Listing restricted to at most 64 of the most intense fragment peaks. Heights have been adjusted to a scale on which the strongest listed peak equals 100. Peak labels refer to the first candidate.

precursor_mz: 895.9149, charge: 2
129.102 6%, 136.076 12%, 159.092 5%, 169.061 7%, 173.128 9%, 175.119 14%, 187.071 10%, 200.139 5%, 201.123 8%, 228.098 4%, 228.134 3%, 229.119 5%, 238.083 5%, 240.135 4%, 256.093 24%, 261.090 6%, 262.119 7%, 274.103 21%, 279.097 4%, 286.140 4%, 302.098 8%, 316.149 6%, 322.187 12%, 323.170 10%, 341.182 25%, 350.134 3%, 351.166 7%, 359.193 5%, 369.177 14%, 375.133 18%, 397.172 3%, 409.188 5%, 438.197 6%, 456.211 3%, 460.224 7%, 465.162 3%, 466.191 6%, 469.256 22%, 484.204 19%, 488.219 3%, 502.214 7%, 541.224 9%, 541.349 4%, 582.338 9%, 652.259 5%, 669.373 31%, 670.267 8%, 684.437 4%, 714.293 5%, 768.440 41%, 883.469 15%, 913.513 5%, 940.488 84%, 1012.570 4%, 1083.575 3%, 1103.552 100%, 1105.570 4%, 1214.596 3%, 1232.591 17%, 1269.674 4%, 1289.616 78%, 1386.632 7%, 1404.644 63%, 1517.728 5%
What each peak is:
| m/z | ion |
|---|---|
| 175.12 | y1+ |
| 322.19 | y2+ |
| 469.26 | y3+ |
| 582.34 | y4+ |
| 669.37 | y5+ |
| 768.44 | y6+ |
| 883.47 | y7+ |
| 940.49 | y8+ |
| 1103.55 | y9+ |
| 1232.59 | y10+ |
| 1289.62 | y11+ |
| 1404.64 | y12+ |
| 1517.73 | y13+ |
| 187.07 | b2+ |
| 274.10 | b3+ |
| 502.21 | b5+ |
| 1386.63 | y12-H2O+ |
| 169.06 | b2-H2O+ |
| 256.09 | b3-H2O+ |
| 369.18 | b4-H2O+ |
| 484.20 | b5-H2O+ |
| 541.22 | b6-H2O+ |
| 670.27 | b7-H2O+ |
| 173.13 | internal-SL-CO |
| 201.12 | internal-SL |
| 229.12 | internal-LD |
| 286.14 | internal-LDG |
| 302.10 | internal-DGE |
| 316.15 | internal-SLD |
| 350.13 | internal-GEY |
| 465.16 | internal-DGEY |
| 136.08 | Imm-Y |
Assignment: EGSLDGEYGDVSLFFR
Match confidence: 99%
Molecular formula: C80H115N19O28 | Calculated mass: 1789.8159 Da | Error: -0.4 ppm | Explained intensity: 78% | Backbone bonds with an ion: 14 of 15 | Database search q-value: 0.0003 | From protein: Neurexin-4 (NEMVEDRAFT_v1g240263, A7RRW5) | Order not shown by the fragments: E1-G2

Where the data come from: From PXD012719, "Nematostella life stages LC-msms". The material is from Nematostella vectensis. The digestion used trypsin. The peptides were measured on Q Exactive. Note that fragments of known charge are reported as if singly charged.